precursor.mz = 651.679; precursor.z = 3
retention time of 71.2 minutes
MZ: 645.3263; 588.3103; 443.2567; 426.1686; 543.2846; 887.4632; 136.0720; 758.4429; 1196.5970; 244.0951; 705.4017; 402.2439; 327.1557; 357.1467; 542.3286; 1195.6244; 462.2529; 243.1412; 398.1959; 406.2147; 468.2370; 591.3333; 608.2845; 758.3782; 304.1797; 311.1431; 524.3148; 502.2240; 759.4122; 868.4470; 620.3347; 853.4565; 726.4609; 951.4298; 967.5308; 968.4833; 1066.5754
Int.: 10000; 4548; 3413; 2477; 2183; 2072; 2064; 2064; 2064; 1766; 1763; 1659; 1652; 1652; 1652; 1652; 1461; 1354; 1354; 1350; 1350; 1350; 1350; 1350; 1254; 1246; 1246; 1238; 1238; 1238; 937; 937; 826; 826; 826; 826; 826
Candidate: VTNKVYFDVEIGGEVAGR (90%)
Formula: C87H137N23O28
Calculated monoisotopic mass: 1952.0003 Da
Intensity explained: 46%
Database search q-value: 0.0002
Measured neutral mass: 1952.015 Da
Peak assignments:
- y4+, 402.2439
- int(YFD), 426.1686
- b4+, 443.2567
- b5-H2O+, 524.3148
- b5+, 542.3286
- y6+, 588.3103
- y7+, 645.3263
- b6+, 705.4017
- y16-NH3++, 868.4470
- y9+, 887.4632
- b9+, 1066.5754

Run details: Source organism: Arabidopsis thaliana. Digestion enzyme: trypsin.